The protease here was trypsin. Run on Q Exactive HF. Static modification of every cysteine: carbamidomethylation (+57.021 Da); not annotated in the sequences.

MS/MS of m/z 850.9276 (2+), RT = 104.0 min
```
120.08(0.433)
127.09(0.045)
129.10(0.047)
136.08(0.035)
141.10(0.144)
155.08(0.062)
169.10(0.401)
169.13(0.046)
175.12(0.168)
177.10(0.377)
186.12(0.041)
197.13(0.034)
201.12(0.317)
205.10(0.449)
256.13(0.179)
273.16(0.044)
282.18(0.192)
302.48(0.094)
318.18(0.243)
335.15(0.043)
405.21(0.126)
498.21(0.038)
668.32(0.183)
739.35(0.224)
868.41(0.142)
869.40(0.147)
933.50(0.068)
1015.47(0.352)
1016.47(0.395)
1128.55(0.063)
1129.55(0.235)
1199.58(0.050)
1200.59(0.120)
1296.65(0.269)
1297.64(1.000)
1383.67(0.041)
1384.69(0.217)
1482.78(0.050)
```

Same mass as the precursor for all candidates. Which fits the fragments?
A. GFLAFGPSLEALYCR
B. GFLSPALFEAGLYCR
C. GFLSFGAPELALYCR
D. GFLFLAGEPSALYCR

Option B, GFLSPALFEAGLYCR. Matched b and y ions: 6 for A, 14 for B, 8 for C and 6 for D.

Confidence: 0.99
Peaks accounted for:
- imm. F, 120.08
- imm. Y, 136.08
- int. PA-CO, 141.10
- int. PA, 169.10
- y1, 175.12
- a2, 177.10
- int. LS, 201.12
- b2, 205.10
- int. SPA, 256.13
- int. PAL, 282.18
- b3, 318.18
- y2, 335.15
- b4, 405.21
- y3, 498.21
- y5, 668.32
- y6, 739.35
- y7, 868.41
- y8, 1015.47
- y8 isotope, 1016.47
- y9, 1128.55
- y10, 1199.58
- y11, 1296.65
- y12, 1383.67